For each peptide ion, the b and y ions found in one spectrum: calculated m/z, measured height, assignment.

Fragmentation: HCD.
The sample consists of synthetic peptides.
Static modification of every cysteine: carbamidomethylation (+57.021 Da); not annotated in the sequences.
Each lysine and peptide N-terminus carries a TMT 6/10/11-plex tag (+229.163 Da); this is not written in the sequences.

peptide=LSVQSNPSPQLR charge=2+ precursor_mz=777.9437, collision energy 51
> 175.119(0.68) [y(1)]
> 288.203(0.11) [y(2)]
> 343.254(0.69) [b(1)]
> 416.262(0.02) [y(3)]
> 430.286(1.00) [b(2)]
> 513.314(0.19) [y(4)]
> 529.355(0.49) [b(3)]
> 600.346(0.03) [y(5)]
> 657.413(0.39) [b(4)]
> 697.399(0.12) [y(6)]
> 744.445(0.16) [b(5)]
> 811.442(0.02) [y(7)]
> 858.488(0.14) [b(6)]
> 898.474(0.02) [y(8)]
> 1212.633(0.01) [y(11)]

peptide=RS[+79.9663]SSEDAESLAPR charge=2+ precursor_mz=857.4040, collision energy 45
> 175.119(0.76) [y(1)]
> 272.172(0.80) [y(2)]
> 343.209(0.28) [y(3)]
> 386.271(0.52) [b(1)]
> 456.293(0.21) [y(4)]
> 486.205(0.23) [b(6)²⁺]
> 521.724(0.07) [b(7)²⁺]
> 537.757(0.11) [y(10)²⁺]
> 543.325(0.74) [y(5)]
> 581.273(0.12) [y(11)²⁺]
> 586.245(0.05) [b(8)²⁺]
> 672.367(0.05) [y(6)]
> 743.405(1.00) [y(7)]
> 858.432(0.13) [y(8)]
> 987.474(0.03) [y(9)]
> 1074.506(0.14) [y(10)]
> 1161.538(0.25) [y(11)]

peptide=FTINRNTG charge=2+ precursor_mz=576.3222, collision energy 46
> 177.087(0.08) [y(2)]
> 291.130(0.04) [y(3)]
> 377.239(0.47) [b(1)]
> 431.261(0.04) [b(5)²⁺]
> 447.231(0.09) [y(4)]
> 478.286(1.00) [b(2)]
> 488.282(0.02) [b(6)²⁺]
> 561.274(0.08) [y(5)]
> 591.370(0.32) [b(3)]
> 674.358(0.08) [y(6)]
> 705.413(0.24) [b(4)]
> 775.406(0.12) [y(7)]

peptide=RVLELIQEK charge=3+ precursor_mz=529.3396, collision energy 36
> 193.639(0.07) [b(1)²⁺]
> 243.174(0.03) [b(2)²⁺]
> 299.716(0.06) [b(3)²⁺]
> 317.192(0.05) [y(3)²⁺]
> 364.237(0.99) [b(4)²⁺]
> 373.734(0.02) [y(4)²⁺]
> 376.276(0.56) [y(1)]
> 386.271(0.04) [b(1)]
> 420.779(0.74) [b(5)²⁺]
> 477.321(0.48) [b(6)²⁺]
> 485.340(0.01) [b(2)]
> 505.318(0.77) [y(2)]
> 541.350(0.36) [b(7)²⁺]
> 598.424(0.03) [b(3)]
> 605.871(0.13) [b(8)²⁺]
> 633.377(1.00) [y(3)]
> 727.466(0.34) [b(4)]
> 746.461(0.24) [y(4)]
> 840.550(0.42) [b(5)]
> 859.545(0.11) [y(5)]
> 953.635(0.17) [b(6)]
> 988.588(0.02) [y(6)]
> 1081.693(0.05) [b(7)]
> 1101.672(0.01) [y(7)]
> 1200.740(0.01) [y(8)]
> 1210.736(0.03) [b(8)]

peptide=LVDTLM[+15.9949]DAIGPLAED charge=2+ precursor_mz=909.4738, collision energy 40
> 134.045(0.07) [y(1)]
> 343.254(0.51) [b(1)]
> 442.323(0.45) [b(2)]
> 544.261(0.09) [y(5)]
> 557.350(0.98) [b(3)]
> 601.283(0.11) [y(6)]
> 658.397(0.79) [b(4)]
> 771.481(1.00) [b(5)]
> 918.517(0.12) [b(6)]
> 1033.544(0.49) [b(7)]
> 1104.581(0.31) [b(8)]
> 1217.665(0.11) [b(9)]
> 1274.686(0.13) [b(10)]

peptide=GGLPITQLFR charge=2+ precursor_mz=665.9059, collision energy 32
> 175.119(0.64) [y(1)]
> 287.192(0.14) [b(1)]
> 322.187(0.08) [y(2)]
> 344.213(0.22) [b(2)]
> 435.271(0.06) [y(3)]
> 437.761(0.02) [y(7)²⁺]
> 457.297(1.00) [b(3)]
> 554.350(0.05) [b(4)]
> 563.330(0.05) [y(4)]
> 664.378(0.09) [y(5)]
> 667.434(0.48) [b(5)]
> 768.482(0.24) [b(6)]
> 777.462(0.03) [y(6)]
> 874.515(0.88) [y(7)]
> 896.540(0.41) [b(7)]
> 987.599(0.05) [y(8)]
> 1009.624(0.28) [b(8)]
> 1044.620(0.11) [y(9)]
> 1156.693(0.23) [b(9)]

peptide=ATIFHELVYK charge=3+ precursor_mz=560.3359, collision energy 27
> 376.276(0.14) [y(1)]
> 400.237(0.33) [b(5)²⁺]
> 464.758(1.00) [b(6)²⁺]
> 509.300(0.07) [y(6)²⁺]
> 515.339(0.05) [b(3)]
> 521.300(0.72) [b(7)²⁺]
> 539.339(0.54) [y(2)]
> 570.834(0.41) [b(8)²⁺]
> 638.407(0.27) [y(3)]
> 652.366(0.03) [b(9)²⁺]
> 662.407(0.16) [b(4)]
> 751.492(0.17) [y(4)]
> 799.466(0.02) [b(5)]
> 880.534(0.07) [y(5)]

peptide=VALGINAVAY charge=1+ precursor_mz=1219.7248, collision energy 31
> 329.239(0.25) [b(1)]
> 400.276(0.40) [b(2)]
> 513.360(0.42) [b(3)]
> 570.381(0.67) [b(4)]
> 683.465(0.50) [b(5)]
> 797.508(0.73) [b(6)]
> 868.545(1.00) [b(7)]
> 967.614(0.72) [b(8)]
> 1038.651(0.34) [b(9)]

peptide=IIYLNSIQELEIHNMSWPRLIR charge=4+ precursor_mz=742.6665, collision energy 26
> 175.119(0.05) [y(1)]
> 343.254(0.03) [b(1)]
> 456.338(0.10) [b(2)]
> 517.945(0.02) [y(12)³⁺]
> 555.640(0.06) [y(13)³⁺]
> 586.821(0.08) [y(9)²⁺]
> 598.654(0.02) [y(14)³⁺]
> 619.402(0.25) [b(3)]
> 655.351(0.25) [y(10)²⁺]
> 679.035(0.03) [y(16)³⁺]
> 708.046(0.03) [y(17)³⁺]
> 711.893(0.27) [y(11)²⁺]
> 732.486(0.30) [b(4)]
> 776.414(0.43) [y(12)²⁺]
> 832.956(0.46) [y(13)²⁺]
> 846.529(0.24) [b(5)]
> 897.478(0.59) [y(14)²⁺]
> 933.561(0.41) [b(6)]
> 961.507(1.00) [y(15)²⁺]
> 1018.049(0.10) [y(16)²⁺]
> 1046.645(0.16) [b(7)]
> 1061.565(0.06) [y(17)²⁺]
> 1118.586(0.06) [y(18)²⁺]
> 1174.703(0.03) [b(8)]
> 1303.746(0.03) [b(9)]

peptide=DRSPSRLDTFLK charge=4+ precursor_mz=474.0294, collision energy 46
> 251.153(0.37) [b(2)²⁺]
> 294.669(0.07) [b(3)²⁺]
> 310.177(0.15) [b(6)³⁺]
> 345.197(0.31) [b(1)]
> 347.872(0.02) [b(7)³⁺]
> 376.276(1.00) [y(1)]
> 386.214(0.42) [b(8)³⁺]
> 386.711(0.08) [b(5)²⁺]
> 419.896(0.02) [b(9)³⁺]
> 464.762(0.07) [b(6)²⁺]
> 489.360(0.54) [y(2)]
> 501.298(0.04) [b(2)]
> 521.304(0.07) [b(7)²⁺]
> 578.817(0.17) [b(8)²⁺]
> 588.330(0.02) [b(3)]
> 629.341(0.03) [b(9)²⁺]
> 636.428(0.10) [y(3)]
> 653.390(0.03) [y(9)²⁺]
> 696.906(0.01) [y(10)²⁺]
> 702.875(0.02) [b(10)²⁺]
> 737.476(0.07) [y(4)]
> 759.417(0.01) [b(11)²⁺]
> 772.415(0.06) [b(5)]
> 852.503(0.02) [y(5)]

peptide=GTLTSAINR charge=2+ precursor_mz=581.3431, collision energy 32
> 175.119(0.50) [y(1)]
> 287.192(0.09) [b(1)]
> 289.162(0.06) [y(2)]
> 388.239(0.13) [b(2)]
> 402.246(0.03) [y(3)]
> 473.283(0.03) [y(4)]
> 501.323(0.17) [b(3)]
> 560.315(0.17) [y(5)]
> 602.371(0.21) [b(4)]
> 661.363(0.18) [y(6)]
> 689.403(0.36) [b(5)]
> 760.440(1.00) [b(6)]
> 774.447(0.16) [y(7)]
> 873.524(0.50) [b(7)]
> 875.495(0.16) [y(8)]
> 987.567(0.42) [b(8)]

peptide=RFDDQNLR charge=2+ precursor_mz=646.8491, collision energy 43
> 175.119(1.00) [y(1)]
> 288.203(0.13) [y(2)]
> 382.200(0.50) [b(4)²⁺]
> 386.271(0.23) [b(1)]
> 402.246(0.07) [y(3)]
> 446.230(0.12) [b(5)²⁺]
> 503.251(0.33) [b(6)²⁺]
> 530.305(0.92) [y(4)]
> 533.340(0.05) [b(2)]
> 645.331(0.43) [y(5)]
> 648.367(0.39) [b(3)]
> 760.358(0.10) [y(6)]
> 763.394(0.50) [b(4)]
> 891.452(0.05) [b(5)]
> 907.427(0.21) [y(7)]
> 1005.495(0.14) [b(6)]

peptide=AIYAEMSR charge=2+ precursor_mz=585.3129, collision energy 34
> 175.119(0.64) [y(1)]
> 262.151(0.08) [y(2)]
> 301.207(0.46) [b(1)]
> 393.191(0.55) [y(3)]
> 414.291(0.40) [b(2)]
> 522.234(0.05) [y(4)]
> 577.355(0.30) [b(3)]
> 593.271(0.11) [y(5)]
> 648.392(0.39) [b(4)]
> 756.334(0.31) [y(6)]
> 777.434(1.00) [b(5)]
> 869.419(0.32) [y(7)]
> 908.475(0.28) [b(6)]
> 995.507(0.18) [b(7)]